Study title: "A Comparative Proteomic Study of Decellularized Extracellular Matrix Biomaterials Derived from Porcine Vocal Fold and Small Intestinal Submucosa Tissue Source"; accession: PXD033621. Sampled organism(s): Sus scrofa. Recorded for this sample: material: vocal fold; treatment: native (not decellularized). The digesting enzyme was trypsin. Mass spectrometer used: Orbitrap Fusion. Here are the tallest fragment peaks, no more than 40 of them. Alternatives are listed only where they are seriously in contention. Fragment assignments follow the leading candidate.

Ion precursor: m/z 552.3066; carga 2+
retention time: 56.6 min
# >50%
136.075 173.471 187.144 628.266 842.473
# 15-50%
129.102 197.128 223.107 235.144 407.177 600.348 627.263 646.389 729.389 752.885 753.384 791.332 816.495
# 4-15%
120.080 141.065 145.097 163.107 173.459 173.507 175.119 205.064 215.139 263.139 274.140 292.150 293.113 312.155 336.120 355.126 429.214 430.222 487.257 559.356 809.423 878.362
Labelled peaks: 175.119 y1; 559.356 y5; 646.389 y6; 816.495 y8; 141.065 b2-18
Best match: GTEGLSSALLR, probability 90%
Modified residues: none; Molecular formula: C46H82N14O17; Calculated mass: 1102.5982 Da; Precursor error: +0.4 ppm; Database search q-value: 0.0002; Precursor neutral mass: 1102.599 Da; Stretches of unproven order: G1-E3, G4-L5, S7-L10